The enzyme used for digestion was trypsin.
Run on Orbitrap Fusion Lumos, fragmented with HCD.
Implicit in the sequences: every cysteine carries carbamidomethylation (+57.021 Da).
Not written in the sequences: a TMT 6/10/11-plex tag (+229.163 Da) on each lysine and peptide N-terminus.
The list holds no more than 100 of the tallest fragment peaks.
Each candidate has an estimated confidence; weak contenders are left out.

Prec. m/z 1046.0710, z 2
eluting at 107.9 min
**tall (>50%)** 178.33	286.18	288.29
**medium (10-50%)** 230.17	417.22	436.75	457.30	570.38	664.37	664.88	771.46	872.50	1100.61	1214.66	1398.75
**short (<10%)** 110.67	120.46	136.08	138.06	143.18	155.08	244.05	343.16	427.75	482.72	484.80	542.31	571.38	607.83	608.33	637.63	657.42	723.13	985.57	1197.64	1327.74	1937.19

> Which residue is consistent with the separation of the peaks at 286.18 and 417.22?
The two peaks differ by 131.04; this matches methionine (M), residue mass 131.04.

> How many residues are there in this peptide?
17 residues.

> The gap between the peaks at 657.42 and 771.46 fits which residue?
gap=114.04; residue=asparagine (N); residue mass=114.04

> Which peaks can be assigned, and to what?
[(286.18, "y3 +PGL"), (417.22, "y4 +M"), (457.30, "b2 +QV"), (570.38, "b3 +L"), (657.42, "b4 +S"), (771.46, "b5 +N"), (872.50, "b6 +T"), (985.57, "b7 +L"), (1100.61, "b8 +D"), (1214.66, "b9 +N"), (1327.74, "b10 +I"), (1197.64, "b9-NH3"), (155.08, "int(PG)"), (343.16, "int(LDN)"), (136.08, "immonium Y"), (230.17, "whole tag")]

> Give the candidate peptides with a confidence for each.
- QVLSNTLDNIAYIMPGL	99%

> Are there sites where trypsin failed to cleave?
No site was missed.

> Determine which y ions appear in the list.
y3 and y4.

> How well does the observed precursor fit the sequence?
That is an error of -0.5 ppm, since the calculated m/z is 1046.0715.